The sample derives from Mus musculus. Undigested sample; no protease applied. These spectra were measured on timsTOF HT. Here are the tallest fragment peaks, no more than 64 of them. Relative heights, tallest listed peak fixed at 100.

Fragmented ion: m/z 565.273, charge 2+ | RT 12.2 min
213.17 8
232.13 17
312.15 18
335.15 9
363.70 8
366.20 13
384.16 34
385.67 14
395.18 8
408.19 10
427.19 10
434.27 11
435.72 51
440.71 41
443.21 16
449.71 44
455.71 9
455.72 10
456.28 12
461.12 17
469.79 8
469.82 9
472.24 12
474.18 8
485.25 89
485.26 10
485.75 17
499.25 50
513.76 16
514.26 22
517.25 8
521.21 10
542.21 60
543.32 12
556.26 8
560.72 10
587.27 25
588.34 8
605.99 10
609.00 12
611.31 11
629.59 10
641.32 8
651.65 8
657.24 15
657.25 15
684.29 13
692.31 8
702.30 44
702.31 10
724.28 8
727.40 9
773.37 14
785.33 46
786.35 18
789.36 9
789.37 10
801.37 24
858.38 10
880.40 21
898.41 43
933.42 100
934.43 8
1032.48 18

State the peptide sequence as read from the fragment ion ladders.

Precursor m/z 565.273, charge 2+, neutral mass 1128.531 Da.

Stepping through the y ions from the C-terminus, beginning from water plus a proton (19.018):
y ion 232.13: +213.11 = a gap that fits G + R, or N + V (order open)
y ion 588.34: +356.21 = a gap of unknown composition
y ion 933.42: +345.08 = a gap of unknown composition
y ion 1032.48: +99.06 = V
Subtracting the last y ion from MH+: 97.06 = P

Reading from the N-terminal end, the b series starts at a proton (1.007):
b ion 312.15: +311.14 = a gap of unknown composition
b ion 427.19: +115.04 = D
b ion 542.21: +115.02 = D
b ion 657.24: +115.03 = D
b ion 785.33: +128.09 = K
b ion 898.41: +113.08 = L/I
Mass difference, last b ion to MH+ minus H2O: 213.12 = a gap that fits G + R, or N + V (order open)

The complement of y 933.42 lies 115.02 from b 312.15: D

Sequence with mass gaps: PVDDDDKL{213.11}. Read L as L or I.

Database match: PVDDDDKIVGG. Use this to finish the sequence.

213.11 = VGG (calculated 213.111)
Peptide mass: 1128.530 Da (calculated).

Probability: 0.99
Identified fragments: {"y3": 232.13, "b3": 312.15, "b7-H2O^2": 384.16, "b4": 427.19, "b8-H2O^2": 440.71, "b8^2": 449.71, "y5-NH3": 456.28, "internal DDDD": 461.12, "internal DDKI": 472.24, "internal DDDK": 474.18, "b9^2": 499.25, "b5": 542.21, "y6": 588.34, "b6": 657.24, "b7": 785.33, "y8-NH3": 801.37, "b8-H2O": 880.40, "b8": 898.41, "y9": 933.42, "y10": 1032.48}